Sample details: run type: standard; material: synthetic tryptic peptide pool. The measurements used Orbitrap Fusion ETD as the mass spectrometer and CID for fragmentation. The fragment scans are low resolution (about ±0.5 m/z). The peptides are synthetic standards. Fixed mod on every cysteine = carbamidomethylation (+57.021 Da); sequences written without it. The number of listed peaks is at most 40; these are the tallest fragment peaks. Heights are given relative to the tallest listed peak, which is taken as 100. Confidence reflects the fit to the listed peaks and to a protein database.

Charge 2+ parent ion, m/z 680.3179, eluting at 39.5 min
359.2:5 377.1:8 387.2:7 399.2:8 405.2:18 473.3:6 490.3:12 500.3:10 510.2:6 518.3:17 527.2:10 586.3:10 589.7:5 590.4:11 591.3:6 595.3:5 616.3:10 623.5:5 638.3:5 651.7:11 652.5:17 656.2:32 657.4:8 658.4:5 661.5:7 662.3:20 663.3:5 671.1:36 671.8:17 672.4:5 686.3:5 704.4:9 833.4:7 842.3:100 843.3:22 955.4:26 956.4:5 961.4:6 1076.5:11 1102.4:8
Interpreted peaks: 399.2 is y3 +DQH; 527.2 is y4 +Q; 656.2 is y5 +E; 842.3 is y6 +W; 955.4 is y7 +I; 1102.4 is y8 +F; 595.3 is y9^2 +S; 405.2 is b4; 518.3 is b5 +I; 704.4 is b6 +W; 833.4 is b7 +E; 961.4 is b8 +Q; 1076.5 is b9 +D; 510.2 is y4-NH3; 638.3 is y5-H2O; 586.3 is y9-H2O^2; 387.2 is b4-H2O; 500.3 is b5-H2O; 686.3 is b6-H2O; 377.1 is a4; 490.3 is a5; 671.1 is precursor-H2O^2; 657.4 is y5+i; 843.3 is y6+i; 956.4 is y7+i
First choice: IGSFIWEQDQH (secure)
PTMs: none
Formula: C62H86N16O19
Calculated mass: 1358.6255 Da
Order not shown by the fragments: I1-G2, Q10-H11